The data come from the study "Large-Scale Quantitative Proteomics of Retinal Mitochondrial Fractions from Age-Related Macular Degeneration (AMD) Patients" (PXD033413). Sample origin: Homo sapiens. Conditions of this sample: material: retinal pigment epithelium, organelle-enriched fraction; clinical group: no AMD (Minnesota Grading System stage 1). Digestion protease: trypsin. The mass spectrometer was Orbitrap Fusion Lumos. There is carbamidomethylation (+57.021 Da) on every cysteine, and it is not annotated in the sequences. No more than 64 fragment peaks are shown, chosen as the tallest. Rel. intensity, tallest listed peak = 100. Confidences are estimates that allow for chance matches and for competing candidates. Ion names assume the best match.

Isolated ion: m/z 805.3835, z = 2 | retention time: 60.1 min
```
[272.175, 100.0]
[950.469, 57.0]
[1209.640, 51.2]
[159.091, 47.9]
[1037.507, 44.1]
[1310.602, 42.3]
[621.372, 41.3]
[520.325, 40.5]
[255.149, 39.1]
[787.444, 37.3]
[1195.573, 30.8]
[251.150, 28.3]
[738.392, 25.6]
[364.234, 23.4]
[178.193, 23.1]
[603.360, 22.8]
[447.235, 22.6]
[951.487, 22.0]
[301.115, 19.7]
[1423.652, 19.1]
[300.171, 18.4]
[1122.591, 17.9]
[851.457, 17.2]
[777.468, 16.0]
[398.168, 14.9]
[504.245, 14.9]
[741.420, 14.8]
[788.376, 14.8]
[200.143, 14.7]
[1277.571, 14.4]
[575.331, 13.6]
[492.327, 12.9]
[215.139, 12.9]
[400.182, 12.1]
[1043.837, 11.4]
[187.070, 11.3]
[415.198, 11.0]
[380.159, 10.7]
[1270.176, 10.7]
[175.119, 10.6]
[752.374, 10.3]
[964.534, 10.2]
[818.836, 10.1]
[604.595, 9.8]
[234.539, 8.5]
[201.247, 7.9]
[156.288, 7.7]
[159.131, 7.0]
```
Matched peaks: 447.235 -> y3, 575.331 -> y4, 738.392 -> y5, 950.469 -> y7, 1037.507 -> y8, 1195.573 -> y10, 1310.602 -> y11, 300.171 -> b2, 415.198 -> b3, 1277.571 -> b11, 272.175 -> a2, 504.245 -> internal-PDYK, 159.091 -> W immonium
Matches:
- WLDGTSPDYKNWK (99%)
PTMs: none | Mass error: -3.0 ppm | Source protein: Collectin-12 (COLEC12, Q5KU26) | Protein positions: 679-691 | Observed mass: 1608.752 Da